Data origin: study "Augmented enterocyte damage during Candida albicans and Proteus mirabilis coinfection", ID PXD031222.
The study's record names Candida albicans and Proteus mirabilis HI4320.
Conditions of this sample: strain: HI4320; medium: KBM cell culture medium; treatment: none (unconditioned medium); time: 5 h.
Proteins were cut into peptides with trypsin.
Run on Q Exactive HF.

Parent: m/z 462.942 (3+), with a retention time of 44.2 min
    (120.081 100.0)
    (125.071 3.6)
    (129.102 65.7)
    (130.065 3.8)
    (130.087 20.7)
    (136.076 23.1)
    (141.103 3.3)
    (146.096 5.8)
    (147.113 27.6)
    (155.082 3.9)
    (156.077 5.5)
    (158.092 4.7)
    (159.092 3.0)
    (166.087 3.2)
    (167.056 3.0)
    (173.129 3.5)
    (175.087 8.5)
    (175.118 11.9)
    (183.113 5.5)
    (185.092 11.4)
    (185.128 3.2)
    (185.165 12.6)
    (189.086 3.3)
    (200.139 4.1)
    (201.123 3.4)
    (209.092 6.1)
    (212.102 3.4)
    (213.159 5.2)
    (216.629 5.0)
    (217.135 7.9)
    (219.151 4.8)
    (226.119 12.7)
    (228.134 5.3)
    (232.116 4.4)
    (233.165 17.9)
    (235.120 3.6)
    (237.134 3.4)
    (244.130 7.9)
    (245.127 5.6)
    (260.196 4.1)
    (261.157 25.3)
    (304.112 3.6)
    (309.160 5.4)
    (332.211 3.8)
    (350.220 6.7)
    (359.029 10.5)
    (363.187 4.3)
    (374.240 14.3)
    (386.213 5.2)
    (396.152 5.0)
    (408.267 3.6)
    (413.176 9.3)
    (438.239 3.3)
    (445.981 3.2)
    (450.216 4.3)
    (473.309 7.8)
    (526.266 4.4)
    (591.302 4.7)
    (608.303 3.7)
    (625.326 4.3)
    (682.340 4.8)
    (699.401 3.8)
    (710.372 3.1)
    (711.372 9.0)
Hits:
1. KTINKSPPFNIK	90%
Modifications: none
Explained intensity: 43%
Bond coverage: 4 of 11
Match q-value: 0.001
Order taken from the database: K1-P8
Ions assigned: 120.081 -> immonium F | 129.102 -> y1-H2O | 147.113 -> y1 | 261.157 -> y4^2+ | 130.087 -> y1-NH3 | 374.240 -> y3 | 260.196 -> y2